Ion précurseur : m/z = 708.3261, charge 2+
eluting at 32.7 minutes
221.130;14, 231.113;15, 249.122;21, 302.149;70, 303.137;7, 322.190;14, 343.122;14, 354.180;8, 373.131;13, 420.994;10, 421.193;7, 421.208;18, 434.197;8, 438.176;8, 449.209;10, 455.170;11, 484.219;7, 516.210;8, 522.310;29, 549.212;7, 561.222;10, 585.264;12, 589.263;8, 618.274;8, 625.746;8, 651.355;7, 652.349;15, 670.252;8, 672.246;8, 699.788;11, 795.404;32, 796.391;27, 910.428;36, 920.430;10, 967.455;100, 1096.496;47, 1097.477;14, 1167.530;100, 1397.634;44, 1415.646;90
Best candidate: FTAEGDSGESIFR (confident)
Mods: none | Molecular formula: C61H90N16O23 | Monoisotopic mass: 1414.6365 Da | Matched intensity: 68% | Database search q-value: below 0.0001 | Source protein: TonB-dependent receptor protein (CCNA_00224, A0A0H3C698) | Taxon: Caulobacter vibrioides | Residues whose order the peaks leave open: F1-T2, S7-G8, S10-I11, F12-R13
Peaks accounted for:
322.190 y(2)
522.310 y(4)
651.355 y(5)
795.404 y(7)
910.428 y(8)
967.455 y(9)
484.219 y(9)++
1096.496 y(10)
1167.530 y(11)
249.122 b(2)
449.209 b(4)
231.113 b(2)-H2O
302.149 b(3)-H2O
221.130 a(2)
421.208 a(4)
1415.646 precursor

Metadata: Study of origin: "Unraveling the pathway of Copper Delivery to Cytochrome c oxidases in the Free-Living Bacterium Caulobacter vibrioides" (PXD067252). The sample material stems from Caulobacter vibrioides NA1000. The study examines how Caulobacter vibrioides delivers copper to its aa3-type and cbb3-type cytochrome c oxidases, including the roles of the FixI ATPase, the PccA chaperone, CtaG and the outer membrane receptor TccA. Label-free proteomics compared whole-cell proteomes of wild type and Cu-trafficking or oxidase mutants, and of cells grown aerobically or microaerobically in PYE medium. Sample conditions: strain: NA1000; material: whole cells. Proteolysis was carried out with trypsin. Which instrument? timsTOF Pro.